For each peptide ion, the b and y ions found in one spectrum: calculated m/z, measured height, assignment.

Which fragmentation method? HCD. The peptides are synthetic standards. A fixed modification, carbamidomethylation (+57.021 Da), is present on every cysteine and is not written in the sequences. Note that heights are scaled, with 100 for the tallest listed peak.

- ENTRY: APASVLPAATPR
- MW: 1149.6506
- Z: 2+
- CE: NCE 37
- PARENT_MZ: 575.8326
|peak_mz|intensity|Annotation|
|:-:|:-:|:-:|
|169.097|34|b2|
|175.119|2|y1|
|240.134|17|b3|
|272.172|5|y2|
|306.677|4|y6 2+|
|327.166|8|b4|
|373.219|2|y3|
|426.235|6|b5|
|444.257|4|y4|
|515.294|4|y5|
|539.319|1|b6|
|540.314|1|y11 2+|
|612.346|100|y6|
|636.372|1|b7|
|707.409|2|b8|
|725.430|39|y7|
|824.499|15|y8|
|911.531|26|y9|
|982.568|24|y10|
|1079.621|2|y11|
//

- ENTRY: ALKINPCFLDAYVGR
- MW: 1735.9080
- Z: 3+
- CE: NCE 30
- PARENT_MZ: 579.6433
|peak_mz|intensity|Annotation|
|:-:|:-:|:-:|
|175.119|5|y1|
|185.128|13|b2|
|232.140|10|y2|
|247.640|2|y4 2+|
|313.223|3|b3|
|319.205|4|b6 2+|
|331.209|20|y3|
|340.672|1|y6 2+|
|397.214|3|y7 2+|
|399.221|6|b7 2+|
|426.307|6|b4|
|472.755|8|b8 2+|
|494.272|36|y4|
|529.297|3|b9 2+|
|540.350|31|b5|
|550.763|1|y9 2+|
|565.309|53|y5|
|586.810|2|b10 2+|
|599.290|18|y10 2+|
|622.329|3|b11 2+|
|637.403|4|b6|
|680.336|100|y6|
|776.901|11|y13 2+|
|793.420|41|y7|
|797.434|18|b7|
|833.443|2|y14 2+|
|940.489|26|y8|
|944.502|21|b8|
|1057.586|2|b9|
|1100.519|1|y9|
|1172.613|1|b10|
|1197.572|2|y10|
|1243.650|2|b11|
//

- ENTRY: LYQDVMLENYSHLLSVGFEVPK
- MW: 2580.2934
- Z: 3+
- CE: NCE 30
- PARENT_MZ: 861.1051
|peak_mz|intensity|Annotation|
|:-:|:-:|:-:|
|147.113|9|y1|
|244.166|100|y2|
|277.155|27|b2|
|343.234|11|y3|
|405.213|9|b3|
|472.277|3|y4|
|520.240|17|b4|
|613.351|3|y11 2+|
|619.309|10|b5|
|656.867|2|y12 2+|
|676.366|20|y6|
|738.398|2|y13 2+|
|775.435|7|y7|
|795.420|14|y14 2+|
|859.941|18|y15 2+|
|860.424|15|b14 2+|
|862.467|22|y8|
|916.483|26|y16 2+|
|975.551|20|y9|
|981.985|44|b17 2+|
|982.003|44|y17 2+|
|1031.537|15|y18 2+|
|1088.635|10|y10|
|1089.051|27|y19 2+|
|1153.080|19|y20 2+|
|1225.694|3|y11|
|1234.612|3|y21 2+|
|1312.726|11|y12|
|1475.789|6|y13|
|1589.832|4|y14|
|1719.841|6|b14|
//

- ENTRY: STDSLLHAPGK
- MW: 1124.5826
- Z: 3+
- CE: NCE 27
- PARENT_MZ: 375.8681
|peak_mz|intensity|Annotation|
|:-:|:-:|:-:|
|147.113|12|y1|
|189.087|37|b2|
|204.134|12|y2|
|255.145|16|y5 2+|
|301.187|78|y3|
|304.114|6|b3|
|311.687|14|y6 2+|
|368.229|20|y7 2+|
|372.224|49|y4|
|391.146|1|b4|
|411.745|48|y8 2+|
|469.259|100|y9 2+|
|490.246|2|b10 2+|
|509.283|51|y5|
|519.783|23|y10 2+|
|622.367|41|y6|
|735.451|12|y7|
|822.483|9|y8|
|937.510|2|y9|
//

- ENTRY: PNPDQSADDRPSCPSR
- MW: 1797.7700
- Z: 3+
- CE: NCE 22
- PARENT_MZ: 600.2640
|peak_mz|intensity|Annotation|
|:-:|:-:|:-:|
|212.103|39|b2|
|424.183|1|b4|
|430.214|2|y7 2+|
|487.727|12|y8 2+|
|545.241|2|y9 2+|
|580.759|2|y10 2+|
|597.263|1|b11 2+|
|624.275|5|y11 2+|
|688.305|6|y12 2+|
|703.319|1|y6|
|745.818|2|y13 2+|
|794.344|100|y14 2+|
|825.337|4|b8|
|851.366|5|y15 2+|
//

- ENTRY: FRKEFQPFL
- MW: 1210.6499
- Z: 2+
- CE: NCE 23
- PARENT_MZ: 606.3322
|peak_mz|intensity|Annotation|
|:-:|:-:|:-:|
|132.102|1|y1|
|279.170|5|y2|
|304.177|3|b2|
|376.223|66|y3|
|418.724|2|b6 2+|
|432.272|1|b3|
|467.251|24|b7 2+|
|504.282|3|y4|
|540.785|100|b8 2+|
|561.314|4|b4|
|708.383|7|b5|
|836.441|84|b6|
|908.488|2|y7|
|933.494|1|b7|
|1080.562|1|b8|
//